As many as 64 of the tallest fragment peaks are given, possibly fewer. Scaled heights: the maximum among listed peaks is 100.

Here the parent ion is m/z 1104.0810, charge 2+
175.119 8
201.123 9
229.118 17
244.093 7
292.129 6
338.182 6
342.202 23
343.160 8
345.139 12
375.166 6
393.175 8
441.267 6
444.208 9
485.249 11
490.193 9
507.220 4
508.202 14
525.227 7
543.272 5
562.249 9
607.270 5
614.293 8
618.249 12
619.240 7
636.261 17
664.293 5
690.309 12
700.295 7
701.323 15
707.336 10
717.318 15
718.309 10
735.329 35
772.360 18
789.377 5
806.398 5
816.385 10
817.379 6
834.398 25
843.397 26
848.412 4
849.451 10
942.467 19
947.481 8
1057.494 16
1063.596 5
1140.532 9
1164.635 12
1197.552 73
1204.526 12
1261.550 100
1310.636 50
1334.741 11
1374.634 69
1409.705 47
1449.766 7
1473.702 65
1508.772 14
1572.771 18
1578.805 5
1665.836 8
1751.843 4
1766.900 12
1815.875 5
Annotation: 849.45 -> y7, 1063.60 -> y9 +TI, 1164.64 -> y10 +T, 1334.74 -> y12 +GI, 1449.77 -> y13 +D, 1578.81 -> y14 +E, 1665.84 -> y15 +S, 1766.90 -> y16 +T, 229.12 -> b2 +DI, 342.20 -> b3 +L, 441.27 -> b4 +V, 201.12 -> a2
Peptide matches:
1) DILVTSEDGITTITFNRPSK	fairly high
Modifications: none
Chemical formula: C96H159N25O34
Mass error: -0.3 ppm
Matched intensity: 12%
Neutral mass: 2206.147 Da
Order taken from the database: D1-I2, G9-I10, T12-I13, T14-K20
Probable second peptide in the scan: AGYTDQVVIGM[Oxidation]DVAASEFYR [z=2] - 175.12 -> y1, 292.13 -> b3, 338.18 -> y2, 393.18 -> b4, 485.25 -> y3, 508.20 -> b5, 614.29 -> y4, 636.26 -> b6, 701.32 -> y5, 735.33 -> b7, 772.36 -> y6, 834.40 -> b8, 843.40 -> y7, 942.47 -> y8, 947.48 -> b9, 1057.49 -> y9, 1204.53 -> y10, 1261.55 -> y11, 1374.63 -> y12, 1473.70 -> y13, 1572.77 -> y14

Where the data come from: Sampled organism(s): Rattus norvegicus. Sample details: strain: Sprague-Dawley; material: liver; treatment: none (standard diet alone); dose: 0 mg/kg body weight; medium: standard diet; time: 12 weeks. The protein sample was treated with trypsin for digestion. Acquisition details: instrument Q Exactive, fragmentation HCD.